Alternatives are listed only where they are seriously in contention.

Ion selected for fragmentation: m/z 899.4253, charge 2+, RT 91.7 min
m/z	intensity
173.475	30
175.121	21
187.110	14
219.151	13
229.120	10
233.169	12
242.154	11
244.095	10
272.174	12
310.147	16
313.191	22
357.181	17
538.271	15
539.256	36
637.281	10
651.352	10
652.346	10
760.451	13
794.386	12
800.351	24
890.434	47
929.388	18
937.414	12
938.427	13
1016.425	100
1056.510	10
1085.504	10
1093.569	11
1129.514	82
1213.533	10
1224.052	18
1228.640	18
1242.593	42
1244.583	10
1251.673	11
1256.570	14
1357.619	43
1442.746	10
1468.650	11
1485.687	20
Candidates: {"QALQDLLSEYM[Dioxidation]GNAGR": "high"}
PTMs: dioxidation on M11
Molecular formula: C74H120N22O28S
Precursor error: -0.1 ppm
Matched intensity: 67%
Neutral mass: 1796.836 Da
Peaks accounted for: y1 (175.12), y6 (637.28), y7 (800.35), y8 (929.39), y9 (1016.43), y10 (1129.51), y11 (1242.59), y12 (1357.62), y13 (1485.69), b3 (313.19), y13-17 (1468.65), b5-18 (538.27), b5-17 (539.26), b6-18 (651.35), b6-17 (652.35), prec-18^2 (890.43), internal-DL (229.12), internal-LQ (242.15), internal-QD (244.10), internal-LQD (357.18)

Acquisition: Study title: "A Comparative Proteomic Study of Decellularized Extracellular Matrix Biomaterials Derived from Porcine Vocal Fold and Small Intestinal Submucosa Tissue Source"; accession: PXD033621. Sample: Sus scrofa. Sample conditions: material: small intestinal submucosa; treatment: decellularized (commercial). The proteins underwent trypsin digestion. Instrument for these spectra: Orbitrap Fusion.